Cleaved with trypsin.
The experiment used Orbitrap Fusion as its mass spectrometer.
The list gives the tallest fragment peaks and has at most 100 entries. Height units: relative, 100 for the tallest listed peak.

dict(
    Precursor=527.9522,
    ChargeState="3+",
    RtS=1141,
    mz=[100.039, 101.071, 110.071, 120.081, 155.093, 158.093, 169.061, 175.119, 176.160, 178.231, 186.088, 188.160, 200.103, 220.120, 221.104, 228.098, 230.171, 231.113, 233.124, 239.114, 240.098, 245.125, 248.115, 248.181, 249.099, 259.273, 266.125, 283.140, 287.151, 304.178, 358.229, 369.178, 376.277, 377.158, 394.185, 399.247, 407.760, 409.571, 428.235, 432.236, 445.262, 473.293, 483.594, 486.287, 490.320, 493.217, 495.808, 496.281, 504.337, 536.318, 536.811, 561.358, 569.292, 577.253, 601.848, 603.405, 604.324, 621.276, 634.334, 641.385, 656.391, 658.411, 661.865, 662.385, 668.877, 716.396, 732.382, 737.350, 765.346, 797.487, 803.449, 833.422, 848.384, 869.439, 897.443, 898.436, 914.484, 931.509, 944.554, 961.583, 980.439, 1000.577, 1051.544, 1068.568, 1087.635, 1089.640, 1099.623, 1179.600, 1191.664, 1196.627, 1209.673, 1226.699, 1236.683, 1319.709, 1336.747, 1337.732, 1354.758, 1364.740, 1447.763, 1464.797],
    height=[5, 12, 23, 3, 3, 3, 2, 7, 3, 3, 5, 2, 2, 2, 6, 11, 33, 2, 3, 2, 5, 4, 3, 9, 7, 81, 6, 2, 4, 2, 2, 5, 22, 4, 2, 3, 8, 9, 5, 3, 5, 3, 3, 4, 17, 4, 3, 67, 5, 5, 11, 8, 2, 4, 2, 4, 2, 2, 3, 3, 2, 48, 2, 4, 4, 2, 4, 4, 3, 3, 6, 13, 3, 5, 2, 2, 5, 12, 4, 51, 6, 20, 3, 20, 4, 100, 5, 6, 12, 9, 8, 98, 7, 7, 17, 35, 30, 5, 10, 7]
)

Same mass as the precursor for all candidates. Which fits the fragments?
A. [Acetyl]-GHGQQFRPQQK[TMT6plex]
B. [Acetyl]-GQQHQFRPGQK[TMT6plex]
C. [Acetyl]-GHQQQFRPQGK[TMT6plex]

It's B: [Acetyl]-GQQHQFRPGQK[TMT6plex]. Matched b and y ions by option: 3 for A, 13 for B and 9 for C.

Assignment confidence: 99%
Fragment matches: y_1 376.277, y_2 504.337, y_3 561.358, y_4 658.411, y_5²⁺ 407.760, y_6 961.583, y_7 1089.640, y_8 1226.699, y_8³⁺ 409.571, y_9 1354.758, b_1 100.039, b_2 228.098, b_4 493.217, b_5 621.276, y_4-NH3 641.385, y_5-NH3 797.487, y_5-NH3²⁺ 399.247, y_6-NH3 944.554, y_7-NH3²⁺ 536.811, y_8-NH3 1209.673, y_9-NH3 1337.732, a_2 200.103, internal GQ-CO 158.093, internal GQ 186.088, internal QH 266.125, internal PGQ 283.140, internal FR 304.178, internal QQH 394.185, internal QFR 432.236, internal HQFR 569.292, immonium Q 101.071, immonium H 110.071, immonium F 120.081, tag ion 230.171